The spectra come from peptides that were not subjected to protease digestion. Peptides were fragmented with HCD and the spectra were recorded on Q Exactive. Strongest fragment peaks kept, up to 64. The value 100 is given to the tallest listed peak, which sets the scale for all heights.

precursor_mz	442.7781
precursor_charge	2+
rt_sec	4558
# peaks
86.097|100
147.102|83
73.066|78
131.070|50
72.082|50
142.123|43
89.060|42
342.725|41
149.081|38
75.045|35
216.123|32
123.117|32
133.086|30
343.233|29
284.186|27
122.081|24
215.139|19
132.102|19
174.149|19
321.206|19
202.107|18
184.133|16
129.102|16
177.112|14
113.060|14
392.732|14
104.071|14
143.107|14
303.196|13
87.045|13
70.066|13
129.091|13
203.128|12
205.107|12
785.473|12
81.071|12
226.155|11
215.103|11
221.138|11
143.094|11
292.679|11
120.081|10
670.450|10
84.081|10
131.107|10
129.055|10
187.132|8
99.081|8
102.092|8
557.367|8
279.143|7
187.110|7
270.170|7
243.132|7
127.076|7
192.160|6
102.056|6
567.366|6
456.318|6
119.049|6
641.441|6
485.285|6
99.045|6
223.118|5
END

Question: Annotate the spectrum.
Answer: 86.097: L/I immonium; 72.082: V immonium; 343.233: y3; 70.066: P immonium; 785.473: y7; 215.103: b2; 670.450: y6; 84.081: K-NH3 immonium; 557.367: y5; 187.110: a2; 456.318: y4

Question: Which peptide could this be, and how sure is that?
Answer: VDLTLPKV (very strong)

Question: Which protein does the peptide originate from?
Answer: X-ray repair cross-complementing protein 6 (XRCC6, P12956), residues 504 to 511.

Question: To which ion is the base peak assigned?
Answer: The ion L/I immonium accounts for m/z 86.097: the immonium ion of leucine or isoleucine.

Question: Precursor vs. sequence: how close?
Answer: Computed m/z 442.7762, giving +4.3 ppm error.